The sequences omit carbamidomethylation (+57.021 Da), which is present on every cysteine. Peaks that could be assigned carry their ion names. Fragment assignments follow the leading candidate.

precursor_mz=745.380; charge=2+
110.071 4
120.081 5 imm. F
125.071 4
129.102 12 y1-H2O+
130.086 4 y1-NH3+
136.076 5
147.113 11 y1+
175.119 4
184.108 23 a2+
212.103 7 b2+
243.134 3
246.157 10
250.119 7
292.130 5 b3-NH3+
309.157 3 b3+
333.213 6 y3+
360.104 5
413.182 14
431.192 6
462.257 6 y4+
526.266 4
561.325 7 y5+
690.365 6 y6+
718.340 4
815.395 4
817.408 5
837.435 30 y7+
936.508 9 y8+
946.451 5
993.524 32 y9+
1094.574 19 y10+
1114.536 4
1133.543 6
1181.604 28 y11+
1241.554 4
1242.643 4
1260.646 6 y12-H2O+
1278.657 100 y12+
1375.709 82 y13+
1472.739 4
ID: NPPSTGVFEVESVK - 0.99
PTMs: none | Formula: C66H104N16O23 | Bonds covered: 12 of 13 | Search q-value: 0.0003

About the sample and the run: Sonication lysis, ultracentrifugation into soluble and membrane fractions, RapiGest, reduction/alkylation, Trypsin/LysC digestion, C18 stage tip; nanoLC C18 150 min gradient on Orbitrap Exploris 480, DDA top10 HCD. Proteins were cut into peptides with trypsin. Acquisition instrument: Orbitrap Exploris 480.